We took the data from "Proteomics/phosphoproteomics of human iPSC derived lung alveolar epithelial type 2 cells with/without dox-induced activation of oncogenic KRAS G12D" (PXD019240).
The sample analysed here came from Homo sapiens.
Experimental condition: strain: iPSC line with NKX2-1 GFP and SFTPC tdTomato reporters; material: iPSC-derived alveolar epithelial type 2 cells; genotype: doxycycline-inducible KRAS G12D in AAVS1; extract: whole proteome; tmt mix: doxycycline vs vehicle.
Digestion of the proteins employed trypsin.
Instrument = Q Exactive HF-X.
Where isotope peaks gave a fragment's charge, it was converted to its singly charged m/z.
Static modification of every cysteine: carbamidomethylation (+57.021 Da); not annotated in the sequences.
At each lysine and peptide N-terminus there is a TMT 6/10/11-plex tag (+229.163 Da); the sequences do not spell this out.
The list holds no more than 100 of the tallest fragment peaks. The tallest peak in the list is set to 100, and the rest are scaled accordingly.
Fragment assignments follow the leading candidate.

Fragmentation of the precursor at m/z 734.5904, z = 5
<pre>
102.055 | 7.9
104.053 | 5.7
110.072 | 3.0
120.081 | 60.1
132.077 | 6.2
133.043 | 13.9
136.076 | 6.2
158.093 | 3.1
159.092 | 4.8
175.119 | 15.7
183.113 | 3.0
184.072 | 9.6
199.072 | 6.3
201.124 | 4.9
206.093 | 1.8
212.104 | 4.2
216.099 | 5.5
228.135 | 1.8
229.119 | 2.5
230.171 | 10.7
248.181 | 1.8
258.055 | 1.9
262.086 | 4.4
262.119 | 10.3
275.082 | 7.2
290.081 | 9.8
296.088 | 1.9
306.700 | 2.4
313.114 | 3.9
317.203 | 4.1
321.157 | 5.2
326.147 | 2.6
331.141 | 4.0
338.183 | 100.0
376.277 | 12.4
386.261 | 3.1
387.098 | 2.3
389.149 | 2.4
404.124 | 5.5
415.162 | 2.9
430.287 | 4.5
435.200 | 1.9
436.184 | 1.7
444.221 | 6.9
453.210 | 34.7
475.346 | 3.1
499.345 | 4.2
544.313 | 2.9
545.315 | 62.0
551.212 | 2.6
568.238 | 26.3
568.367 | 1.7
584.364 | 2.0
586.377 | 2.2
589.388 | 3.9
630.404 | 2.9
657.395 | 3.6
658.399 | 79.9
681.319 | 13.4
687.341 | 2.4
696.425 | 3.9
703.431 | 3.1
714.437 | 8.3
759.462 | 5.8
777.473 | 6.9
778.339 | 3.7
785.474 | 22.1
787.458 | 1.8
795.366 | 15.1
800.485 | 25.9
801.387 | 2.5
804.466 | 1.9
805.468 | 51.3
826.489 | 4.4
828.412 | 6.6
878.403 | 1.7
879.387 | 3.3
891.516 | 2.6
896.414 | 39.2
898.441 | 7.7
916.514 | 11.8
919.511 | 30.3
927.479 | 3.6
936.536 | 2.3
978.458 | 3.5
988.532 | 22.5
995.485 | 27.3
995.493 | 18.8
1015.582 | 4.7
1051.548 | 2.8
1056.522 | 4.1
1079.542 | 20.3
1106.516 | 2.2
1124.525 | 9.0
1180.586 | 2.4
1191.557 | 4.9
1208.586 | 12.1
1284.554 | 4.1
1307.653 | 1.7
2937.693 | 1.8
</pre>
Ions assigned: y(1) (175.12) | y(4) (444.22) | y(7) (687.34) | y(8) (801.39) | y(9) (898.44) | y(10) (995.49) | b(2) (386.26) | b(3) (499.35) | b(4) (586.38) | b(5) (714.44) | b(6) (785.47) | b(7) (916.51) | b(8) (1015.58) | y(1)-NH3 (158.09) | y(10)-NH3 (978.46) | b(4)-H2O (568.37) | b(5)-H2O (696.43) | imm. E (102.06) | imm. M (104.05) | imm. C(cam) (133.04) | cleaved tag (230.17)
Putative IDs:
- GVLSQAMVMCASSPEKIEILAPPNGSVPGDR	probable
Chemical formula: C152[13C]8H268N40[15N]2O49S3
Calculated mass: 3667.9142 Da
Intensity explained: 16%
Observed mass: 3667.916 Da